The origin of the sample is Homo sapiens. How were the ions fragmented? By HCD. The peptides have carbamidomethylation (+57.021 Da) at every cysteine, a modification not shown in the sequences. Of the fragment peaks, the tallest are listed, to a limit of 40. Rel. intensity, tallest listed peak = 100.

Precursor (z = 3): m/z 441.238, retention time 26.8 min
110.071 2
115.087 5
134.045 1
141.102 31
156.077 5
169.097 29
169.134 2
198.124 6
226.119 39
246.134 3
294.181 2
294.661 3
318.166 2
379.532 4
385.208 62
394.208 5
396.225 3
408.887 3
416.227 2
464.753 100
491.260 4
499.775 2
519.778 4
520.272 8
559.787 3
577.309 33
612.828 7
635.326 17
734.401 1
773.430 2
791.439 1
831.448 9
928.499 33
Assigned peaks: y1 +H = 156.077, y5 = 635.326, y5++ = 318.166, y6 +V = 734.401, y7 +P = 831.448, y7++ = 416.227, y8 +P = 928.499, y8++ = 464.753, y10++ +PQ = 577.309, y10+++ = 385.208, y11++ +A = 612.828, y11+++ = 408.887, b2 +PA = 169.097, b4 +PQ = 394.208, b5 +P = 491.260, y9-H2O++ = 519.778, a2 = 141.102, int PQ-CO = 198.124, int PQ = 226.119, int PPV = 294.181, immonium H = 110.071
Match: PAPQPPVPRPEH
Estimated confidence: confident, 99%
PTMs: none | Formula: C60H92N18O16 | Explained intensity: 91% | Backbone bonds with an ion: 7 of 11 | From protein: Protein ZNRD2 (ZNRD2, O60232) | Order not shown by the fragments: P3-Q4, P8-E11